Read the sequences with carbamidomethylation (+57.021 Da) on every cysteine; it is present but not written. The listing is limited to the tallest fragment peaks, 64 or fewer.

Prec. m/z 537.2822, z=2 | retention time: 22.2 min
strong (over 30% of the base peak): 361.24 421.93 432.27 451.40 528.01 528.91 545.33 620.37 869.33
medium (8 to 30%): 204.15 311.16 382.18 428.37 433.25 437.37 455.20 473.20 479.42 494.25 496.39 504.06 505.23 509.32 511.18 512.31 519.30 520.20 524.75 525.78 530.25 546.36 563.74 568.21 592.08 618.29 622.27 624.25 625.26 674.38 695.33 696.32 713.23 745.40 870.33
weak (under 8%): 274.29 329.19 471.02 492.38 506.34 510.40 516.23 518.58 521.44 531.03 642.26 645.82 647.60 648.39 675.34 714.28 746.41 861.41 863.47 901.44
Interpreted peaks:
y2 +VR	274.29
y3 +S	361.24
y4 +A	432.27
y5 +L	545.33
y6 +E	674.38
y7 +A	745.40
y8++ +Q	437.37
b3 +EAQ	329.19
b6 +AEL	642.26
b7 +A	713.23
b3-H2O	311.16
b4-H2O	382.18
b5-H2O	511.18
b6-H2O	624.25
b7-H2O	695.33
p-H2O++	528.01
y4 isotope	433.25
b5-H2O isotope	512.31
y5 isotope	546.36
y6 isotope	675.34
b7 isotope	714.28
y7 isotope	746.41
Best hit: EAQAELASVR
How sure: confident
Calculated mass: 1072.5513 Da
Error: -1.3 ppm
Matched intensity: 41%
Bonds covered: 7 of 9
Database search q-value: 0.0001
Protein: NUA/TPR/MLP1-2-like domain-containing protein (CHLRE_11g468356v5, A0A2K3D847)
Residues: 1019-1028
Species: Chlamydomonas reinhardtii
Measured neutral mass: 1072.550 Da
Order not fixed by the main ion series: E1-A2, V9-R10

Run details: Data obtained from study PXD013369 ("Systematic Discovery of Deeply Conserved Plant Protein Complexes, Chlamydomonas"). The sample derives from Chlamydomonas reinhardtii. Sample details: run type: fraction series; material: whole cells; fraction: 50. Proteolysis was carried out with trypsin. The data were collected using CID fragmentation. Fragments were measured at unit resolution, so match them within 0.5 m/z.